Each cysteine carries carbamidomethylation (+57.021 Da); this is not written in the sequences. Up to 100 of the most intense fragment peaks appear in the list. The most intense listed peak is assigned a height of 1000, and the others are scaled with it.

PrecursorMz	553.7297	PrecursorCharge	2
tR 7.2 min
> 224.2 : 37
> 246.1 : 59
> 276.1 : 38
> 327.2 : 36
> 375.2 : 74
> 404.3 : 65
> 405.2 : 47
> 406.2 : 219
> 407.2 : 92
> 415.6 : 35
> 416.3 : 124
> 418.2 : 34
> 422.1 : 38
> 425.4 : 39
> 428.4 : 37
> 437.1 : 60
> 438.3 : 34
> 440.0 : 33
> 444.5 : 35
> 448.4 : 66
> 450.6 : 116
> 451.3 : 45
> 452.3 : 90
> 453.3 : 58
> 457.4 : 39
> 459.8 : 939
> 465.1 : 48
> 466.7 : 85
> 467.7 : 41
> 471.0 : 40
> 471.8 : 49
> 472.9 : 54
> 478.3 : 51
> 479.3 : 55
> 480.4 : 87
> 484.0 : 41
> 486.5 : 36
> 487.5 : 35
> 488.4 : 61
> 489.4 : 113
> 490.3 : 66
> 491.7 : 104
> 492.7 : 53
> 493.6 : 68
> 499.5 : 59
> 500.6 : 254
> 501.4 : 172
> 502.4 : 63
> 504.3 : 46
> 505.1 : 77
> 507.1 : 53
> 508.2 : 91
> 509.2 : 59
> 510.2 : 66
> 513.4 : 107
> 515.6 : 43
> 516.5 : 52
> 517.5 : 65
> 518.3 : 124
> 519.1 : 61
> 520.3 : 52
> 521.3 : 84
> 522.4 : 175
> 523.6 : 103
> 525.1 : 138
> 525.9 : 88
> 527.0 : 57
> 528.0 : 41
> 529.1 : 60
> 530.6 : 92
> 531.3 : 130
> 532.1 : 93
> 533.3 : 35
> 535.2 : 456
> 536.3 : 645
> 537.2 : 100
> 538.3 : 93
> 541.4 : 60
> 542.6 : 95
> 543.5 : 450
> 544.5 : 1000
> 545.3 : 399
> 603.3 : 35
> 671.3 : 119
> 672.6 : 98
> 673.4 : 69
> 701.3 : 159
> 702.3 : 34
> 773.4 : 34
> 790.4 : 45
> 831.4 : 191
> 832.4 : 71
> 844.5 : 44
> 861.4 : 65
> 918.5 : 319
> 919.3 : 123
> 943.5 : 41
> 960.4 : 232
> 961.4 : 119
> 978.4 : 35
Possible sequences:
1. GMSCQHCVK	0.99
Mods: only the fixed ones
Monoisotopic mass: 1105.4467 Da
Precursor error: -1.7 ppm
Bonds covered: 7 of 8
Species: Bacillus subtilis
Specificity: one end was not made by the enzyme
Residues the ladder does not order: G1-M2
Peaks accounted for: b3 (276.1), y3 (406.2), y6^2 (416.3), b4-H2O (418.2), y7^2 (459.8), y4 (543.5), precursor-H2O^2 (544.5), y5 (671.3), b6 (701.3), b6 iso1 (702.3), y6 (831.4), y6 iso1 (832.4), b7 (861.4), y7 (918.5), y7 iso1 (919.3), b8 (960.4), b8 iso1 (961.4)

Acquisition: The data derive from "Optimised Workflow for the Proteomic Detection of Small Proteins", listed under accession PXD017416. Sample source (organism): Bacillus subtilis subsp. subtilis str. 168. Sample details: strain: 168 trp+; material: cells (intracellular proteins); extract: Lys-C digest; method: LTQ Orbitrap Elite, CID. Fragmentation was carried out by CID. Fragment masses are of low resolution, good to about 0.5 m/z.